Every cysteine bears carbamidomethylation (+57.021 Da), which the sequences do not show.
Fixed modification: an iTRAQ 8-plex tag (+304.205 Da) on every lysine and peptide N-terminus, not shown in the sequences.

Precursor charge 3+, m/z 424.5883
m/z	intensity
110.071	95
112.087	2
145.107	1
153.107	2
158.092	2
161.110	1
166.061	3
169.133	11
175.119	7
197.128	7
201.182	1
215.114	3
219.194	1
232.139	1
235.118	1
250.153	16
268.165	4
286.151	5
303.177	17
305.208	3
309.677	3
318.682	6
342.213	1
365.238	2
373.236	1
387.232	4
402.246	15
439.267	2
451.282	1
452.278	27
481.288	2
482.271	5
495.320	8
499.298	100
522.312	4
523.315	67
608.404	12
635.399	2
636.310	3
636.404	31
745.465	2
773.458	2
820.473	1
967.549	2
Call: FAIHPVAGR (99%)
Modified residues: only the fixed ones; Formula: C52[13C]7H94N17[15N]O13; Mass error: -1.7 ppm; Intensity explained: 93%; Bond coverage: 8 of 8; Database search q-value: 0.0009; Measured neutral mass: 1270.743 Da; Residues the ladder does not order: none
Explained peaks:
- immonium H, 110.071
- immonium R-NH3, 112.087
- y1-NH3, 158.092
- int PV-CO, 169.133
- y1, 175.119
- int PV, 197.128
- y2-NH3, 215.114
- y2, 232.139
- int HP, 235.118
- y5^2, 250.153
- int PVA, 268.165
- y3-NH3, 286.151
- y3, 303.177
- y6^2, 318.682
- b4^2, 387.232
- y4, 402.246
- b1, 452.278
- y5-NH3, 482.271
- a2, 495.320
- y5, 499.298
- b2, 523.315
- a3, 608.404
- b3, 636.404
- a4, 745.465
- b4, 773.458
- y8, 820.473

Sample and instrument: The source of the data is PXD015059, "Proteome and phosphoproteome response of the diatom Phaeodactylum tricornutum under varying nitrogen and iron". The sample was prepared from Phaeodactylum tricornutum. The digestion used trypsin. These spectra were measured on LTQ Orbitrap Velos.